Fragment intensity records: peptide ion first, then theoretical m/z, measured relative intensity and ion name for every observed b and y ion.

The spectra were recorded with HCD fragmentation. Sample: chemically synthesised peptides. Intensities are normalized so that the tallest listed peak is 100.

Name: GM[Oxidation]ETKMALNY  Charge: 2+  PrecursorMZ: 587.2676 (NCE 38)
182.081 100 y1
205.064 64 b2
296.124 42 y2
334.107 28 b3
383.167 3 b7 2+
409.208 1 y3
435.154 29 b4
480.245 1 y4
563.249 12 b5
694.290 26 b6
739.381 5 y6
765.327 52 b7
840.428 5 y7
878.411 17 b8
969.471 3 y8
992.454 3 b9

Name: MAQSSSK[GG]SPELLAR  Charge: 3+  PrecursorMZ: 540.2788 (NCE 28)
175.119 6 y1
203.085 20 b2
236.666 1 y4 2+
246.156 9 y2
331.143 12 b3
349.713 55 y6 2+
359.240 17 y3
393.229 7 y7 2+
417.692 1 b7 2+
418.175 4 b4
461.208 3 b8 2+
472.324 27 y4
505.208 3 b5
514.298 7 y8 2+
557.814 10 y9 2+
592.240 3 b6
601.367 21 y5
644.846 26 y11 2+
698.420 100 y6
708.876 9 y12 2+
744.394 27 y13 2+
785.452 49 y7
834.377 2 b7
921.409 6 b8
1027.589 5 y8
1114.621 3 y9
1201.654 4 y10
1288.686 3 y11

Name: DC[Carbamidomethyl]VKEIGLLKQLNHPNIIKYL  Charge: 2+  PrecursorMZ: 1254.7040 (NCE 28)
276.065 40 b2
375.133 34 b3
423.260 57 y3
503.228 13 b4
536.344 26 y4
632.271 87 b5
649.428 9 y5
745.355 77 b6
763.471 6 y6
802.376 17 b7
860.524 100 y7
915.460 34 b8
930.493 17 b16 2+
987.035 32 b17 2+
997.583 28 y8
1003.594 9 y17 2+
1028.544 40 b9
1043.578 38 b18 2+
1067.641 9 y18 2+
1111.626 19 y9
1156.639 17 b10
1197.191 9 y20 2+
1224.710 15 y10
1352.769 9 y11
1480.863 9 y12

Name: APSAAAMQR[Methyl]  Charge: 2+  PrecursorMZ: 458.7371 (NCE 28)
169.097 22 b2
189.135 8 y1
256.129 16 b3
317.193 4 y2
327.166 10 b4
398.203 5 b5
423.219 66 y8 2+
448.234 13 y3
519.271 38 y4
590.308 51 y5
661.345 40 y6
748.377 100 y7
845.430 7 y8

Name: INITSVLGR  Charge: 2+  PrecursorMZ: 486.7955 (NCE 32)
175.119 8 y1
228.134 65 b2
232.140 5 y2
341.218 4 b3
345.224 9 y3
444.293 9 y4
531.325 53 y5
632.373 100 y6
745.457 68 y7
859.500 39 y8

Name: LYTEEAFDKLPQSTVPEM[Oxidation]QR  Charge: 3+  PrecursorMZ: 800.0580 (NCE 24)
277.155 14 b2
338.658 19 y5 2+
378.202 6 b3
388.192 3 y6 2+
450.213 2 y3
507.245 3 b4
594.788 29 y10 2+
636.288 4 b5
651.330 1 y11 2+
676.308 100 y5
707.325 5 b6
715.377 4 y12 2+
718.359 5 b12 2+
761.875 2 b13 2+
772.891 7 y13 2+
775.377 10 y6
812.399 2 b14 2+
846.425 13 y14 2+
854.393 2 b7
861.933 2 b15 2+
876.424 6 y7
881.943 14 y15 2+
946.465 10 y16 2+
963.456 9 y8
969.420 2 b8
1010.986 8 y17 2+
1061.510 25 y18 2+
1091.515 2 y9
1097.515 4 b9
1143.041 1 y19 2+
1188.568 8 y10
1210.599 17 b10
1435.710 1 b12

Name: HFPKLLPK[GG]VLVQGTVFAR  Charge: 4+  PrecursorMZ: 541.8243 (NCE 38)
175.119 27 y1
246.156 12 y2
285.135 90 b2
312.187 13 b5 2+
368.729 13 b6 2+
393.224 67 y3
492.293 39 y4
510.282 4 b4
538.324 8 b8 2+
587.858 19 b9 2+
593.341 23 y5
644.400 12 b10 2+
650.362 100 y6
693.935 4 b11 2+
714.920 7 y12 2+
736.450 20 b6
778.421 43 y7
877.489 12 y8
990.573 7 y9
1075.641 3 b8
1089.641 6 y10

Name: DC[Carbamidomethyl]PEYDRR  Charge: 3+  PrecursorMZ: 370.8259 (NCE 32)
166.114 22 y2 2+
175.119 32 y1
223.627 1 y3 2+
276.065 8 b2
305.159 23 y4 2+
331.220 17 y2
369.680 18 y5 2+
418.206 100 y6 2+
446.247 1 y3
498.222 2 y7 2+
609.310 2 y4
738.353 3 y5

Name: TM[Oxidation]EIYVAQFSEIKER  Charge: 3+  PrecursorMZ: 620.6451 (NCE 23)
175.119 3 y1
249.090 33 b2
304.162 2 y2
378.133 17 b3
381.211 3 y6 2+
432.257 3 y3
454.745 4 y7 2+
491.217 11 b4
518.775 5 y8 2+
545.341 4 y4
554.293 15 y9 2+
603.828 16 y10 2+
654.280 4 b5
674.383 4 y5
685.359 56 y11 2+
741.901 31 y12 2+
753.349 4 b6
761.415 11 y6
806.422 100 y13 2+
879.940 5 y14 2+
908.484 11 y7
952.444 2 b8
1036.542 5 y8
1107.579 6 y9
1206.648 2 y10

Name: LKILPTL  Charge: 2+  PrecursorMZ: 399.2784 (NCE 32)
132.102 100 y1
233.150 52 y2
242.186 57 b2
330.202 81 y3
333.731 9 b6 2+
355.270 100 b3
443.286 7 y4
468.354 51 b4
565.407 7 b5
666.455 19 b6
684.465 10 y6